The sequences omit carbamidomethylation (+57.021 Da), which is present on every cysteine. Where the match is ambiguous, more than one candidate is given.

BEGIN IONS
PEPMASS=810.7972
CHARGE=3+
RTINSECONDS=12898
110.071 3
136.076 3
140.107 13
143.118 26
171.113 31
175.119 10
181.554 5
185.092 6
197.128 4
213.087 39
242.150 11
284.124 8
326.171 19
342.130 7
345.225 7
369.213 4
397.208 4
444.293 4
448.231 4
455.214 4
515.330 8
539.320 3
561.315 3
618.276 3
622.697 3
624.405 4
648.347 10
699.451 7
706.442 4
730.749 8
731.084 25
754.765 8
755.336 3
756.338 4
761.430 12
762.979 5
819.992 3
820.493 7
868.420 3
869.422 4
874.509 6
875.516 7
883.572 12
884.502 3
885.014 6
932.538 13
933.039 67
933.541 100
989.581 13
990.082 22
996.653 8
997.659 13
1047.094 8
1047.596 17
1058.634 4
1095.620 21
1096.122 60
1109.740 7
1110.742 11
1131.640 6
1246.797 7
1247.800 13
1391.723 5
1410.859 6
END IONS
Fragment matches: y1 +R (175.119); y3 +AV (345.225); y4 +V (444.293); y5 +A (515.330); y6 +K(+56.03) (699.451); y7 +K(+56.03) (883.572); y8 +I (996.653); y9 +L (1109.740); y10 +H (1246.797); y15++ (932.538); b2 +GL (171.113); b3 +A (242.150); a2 (143.118); int APD (284.124); int PDL (326.171); int PED (342.130); int LAPD (397.208); int DLPE (455.214); int PEDLY (618.276); int PEDLYH (755.336); immonium H (110.071); immonium Y (136.076)
Best candidate: GLAPDLPEDLYHLIK(+56.03)K(+56.03)AVAVR
Chance of being right: 0.90
Not ruled out: none close
Mods: propionylation on K15 and propionylation on K16
Formula: C113H184N28O31
Matched intensity: 26%
Protein match: Small ribosomal subunit protein uS15 (RPS13, P62277)
Residues: 79-99
Measured neutral mass: 2429.370 Da

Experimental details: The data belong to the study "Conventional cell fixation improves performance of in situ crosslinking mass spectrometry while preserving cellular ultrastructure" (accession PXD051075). The study covers Escherichia coli and Homo sapiens. Experimental condition: strain: A549; material: cells; treatment: 4% formaldehyde fixation; dose: 1 mM labeling reagent; time: 30 min labeling; medium: Ham's F-12K with 10% FBS. Enzymatic digestion was performed using trypsin. Recorded with HCD fragmentation (instrument: Orbitrap Eclipse).